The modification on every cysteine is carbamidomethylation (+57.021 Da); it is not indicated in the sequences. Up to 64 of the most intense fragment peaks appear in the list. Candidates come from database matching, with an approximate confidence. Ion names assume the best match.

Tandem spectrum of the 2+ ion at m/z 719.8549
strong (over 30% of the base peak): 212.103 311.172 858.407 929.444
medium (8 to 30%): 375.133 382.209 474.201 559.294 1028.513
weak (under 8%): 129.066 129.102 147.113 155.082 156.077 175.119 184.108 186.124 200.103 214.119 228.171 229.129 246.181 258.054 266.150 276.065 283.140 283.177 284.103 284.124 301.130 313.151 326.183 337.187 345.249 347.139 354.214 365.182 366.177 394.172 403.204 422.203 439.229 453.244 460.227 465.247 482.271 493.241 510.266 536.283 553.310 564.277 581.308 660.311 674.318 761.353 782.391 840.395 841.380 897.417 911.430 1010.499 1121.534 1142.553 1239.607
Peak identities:
mz,ion
175.119,y1 +R
403.204,y5
460.227,y6 +G
559.294,y7 +V
674.318,y8 +D
761.353,y9 +S
858.407,y10 +P
929.444,y11 +A
1028.513,y12 +V
1142.553,y13 +N
1239.607,y14 +P
129.066,b2 +GA
200.103,b3 +A
510.266,b6 +PNV
581.308,b7 +A
840.395,y10-H2O
841.380,y10-NH3
911.430,y11-H2O
1010.499,y12-H2O
394.172,b5-NH3
493.241,b6-NH3
564.277,b7-NH3
482.271,a6
553.310,a7
184.108,internal PN-CO
186.124,internal NV-CO
212.103,internal PN
214.119,internal NV
283.140,internal APN
311.172,internal PNV
382.209,internal APNV
Sequences that fit:
- GAAPNVAPSDVGGGGGR, 99%
Molecular formula: C58H95N21O22
Precursor error: -0.6 ppm
Backbone bonds with an ion: 12 of 16
Source protein: Contactin-1 (CNTN1, Q12860)
Protein positions: 703-719
Taxon: Homo sapiens
Measured neutral mass: 1437.695 Da
Order not fixed by the main ion series: G1-A2

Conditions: Species of origin: Homo sapiens. The sample: clinical group: histologically normal; time: fetal; material: brain; extract: basic reversed-phase peptide fractionation; method: basic reversed-phase fractionation, LTQ Orbitrap Elite; fraction: 08. Precursors were fragmented using HCD.